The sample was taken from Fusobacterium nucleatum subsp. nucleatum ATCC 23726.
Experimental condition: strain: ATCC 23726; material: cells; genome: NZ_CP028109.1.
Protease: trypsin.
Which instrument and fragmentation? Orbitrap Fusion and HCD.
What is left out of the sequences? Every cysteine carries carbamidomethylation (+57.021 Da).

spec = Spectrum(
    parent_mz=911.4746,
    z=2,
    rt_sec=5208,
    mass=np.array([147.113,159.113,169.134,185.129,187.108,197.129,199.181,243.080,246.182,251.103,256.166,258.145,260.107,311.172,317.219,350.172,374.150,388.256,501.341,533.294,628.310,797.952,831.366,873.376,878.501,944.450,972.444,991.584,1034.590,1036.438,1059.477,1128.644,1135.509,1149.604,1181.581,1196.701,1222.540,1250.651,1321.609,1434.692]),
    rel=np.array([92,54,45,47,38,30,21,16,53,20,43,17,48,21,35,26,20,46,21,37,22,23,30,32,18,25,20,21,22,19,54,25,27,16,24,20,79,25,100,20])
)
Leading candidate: SVYSQEHLDYVIAAVK [high]
Modifications: none; Chemical formula: C83H128N20O26; Theoretical neutral mass: 1820.9309 Da; Precursor mass error: +2.1 ppm; Intensity explained: 63%; Cleavages seen: 12 of 15; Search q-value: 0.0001; Source protein: Beta-eliminating lyase (tnaA, D5RF17); Location: 493-508; Residues whose order the peaks leave open: S1-V2, S4-E6
Ions assigned: 147.113 [y1], 159.113 [a2], 185.129 [int IA], 187.108 [b2], 246.182 [y2], 251.103 [int YS], 256.166 [int IAA], 317.219 [y3], 350.172 [b3], 388.256 [y4], 501.341 [y5], 831.366 [b7], 878.501 [y8], 944.450 [b8], 991.584 [y9], 1059.477 [b9], 1128.644 [y10], 1222.540 [b10], 1321.609 [b11], 1434.692 [b12]